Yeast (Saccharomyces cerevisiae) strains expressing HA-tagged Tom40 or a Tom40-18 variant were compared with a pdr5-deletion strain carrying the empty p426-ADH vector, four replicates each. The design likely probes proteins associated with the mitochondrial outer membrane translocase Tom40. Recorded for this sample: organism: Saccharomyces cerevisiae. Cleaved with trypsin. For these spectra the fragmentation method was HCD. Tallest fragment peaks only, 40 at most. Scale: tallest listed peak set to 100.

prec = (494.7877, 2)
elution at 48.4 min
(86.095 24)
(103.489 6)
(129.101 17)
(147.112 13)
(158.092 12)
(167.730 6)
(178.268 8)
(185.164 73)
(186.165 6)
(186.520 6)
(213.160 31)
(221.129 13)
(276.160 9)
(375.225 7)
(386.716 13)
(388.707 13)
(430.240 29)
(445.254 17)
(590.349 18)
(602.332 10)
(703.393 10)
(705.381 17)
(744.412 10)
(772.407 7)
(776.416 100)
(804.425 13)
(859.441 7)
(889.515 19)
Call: VLADSKLDK 99%
Modified residues: none | Molecular formula: C43H77N11O15 | Theoretical neutral mass: 987.5601 Da | Precursor error: +0.8 ppm | Matched intensity: 68% | Neutral mass: 987.561 Da | Order taken from the database: S5-K6, L7-D8
Interpreted peaks: 147.112 (y1), 375.225 (y3), 590.349 (y5), 705.381 (y6), 776.416 (y7), 388.707 (y7^2), 889.515 (y8), 445.254 (y8^2), 213.160 (b2), 129.101 (y1-18), 185.164 (a2), 86.095 (L/I immonium)